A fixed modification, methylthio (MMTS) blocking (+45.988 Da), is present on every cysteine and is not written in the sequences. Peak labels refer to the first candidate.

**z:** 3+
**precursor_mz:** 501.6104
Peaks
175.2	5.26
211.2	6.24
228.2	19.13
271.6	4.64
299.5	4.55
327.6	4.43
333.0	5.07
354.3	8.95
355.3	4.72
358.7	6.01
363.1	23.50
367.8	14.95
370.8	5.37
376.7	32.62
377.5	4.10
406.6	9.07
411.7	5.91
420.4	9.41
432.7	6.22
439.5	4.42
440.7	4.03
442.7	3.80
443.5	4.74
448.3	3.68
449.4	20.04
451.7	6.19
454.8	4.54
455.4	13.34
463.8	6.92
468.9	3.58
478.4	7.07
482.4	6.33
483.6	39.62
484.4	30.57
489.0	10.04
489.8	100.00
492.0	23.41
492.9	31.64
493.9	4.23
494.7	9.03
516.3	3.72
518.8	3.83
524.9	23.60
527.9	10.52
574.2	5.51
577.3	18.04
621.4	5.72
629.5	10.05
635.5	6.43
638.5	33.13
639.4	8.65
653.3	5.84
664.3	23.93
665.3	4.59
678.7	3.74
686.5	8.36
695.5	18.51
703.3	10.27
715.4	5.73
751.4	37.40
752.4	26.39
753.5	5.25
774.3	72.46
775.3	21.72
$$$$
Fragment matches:
mz,ion
577.3,y5
664.3,y6
751.4,y7
524.9,y10^2+
638.5,y12^2+
695.5,y13^2+
420.4,b8^2+
463.8,b9^2+
527.9,b10^2+
635.5,b12^2+
629.5,y12-18^2+
686.5,y13-18^2+
621.4,b6-18
228.2,b2 or b4^2+
455.4,b4 or b9-17^2+
665.3,y6 M+1
ID: LNKVPSISSQSQSK
ID confidence: 0.99
Error: -0.4 ppm
Explained intensity: 28%
Cleavages seen: 8 of 13
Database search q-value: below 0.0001
Protein: Elongation factor 1 beta central acidic region eukaryote domain-containing protein (BEMITA_LOCUS4013, A0A9P0A635)
Protein's organism: Bemisia tabaci
Neutral mass: 1501.809 Da
Stretches of unproven order: K3-V4, P5-I7, S11-Q12, S13-K14

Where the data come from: The sample was sourced from Bemisia tabaci. Sample details: material: whole adult insects; medium: cotton seedlings. The proteins had been digested by trypsin. Measurements were performed with LTQ Orbitrap Velos as the instrument. Fragment masses are of low resolution, good to about 0.5 m/z.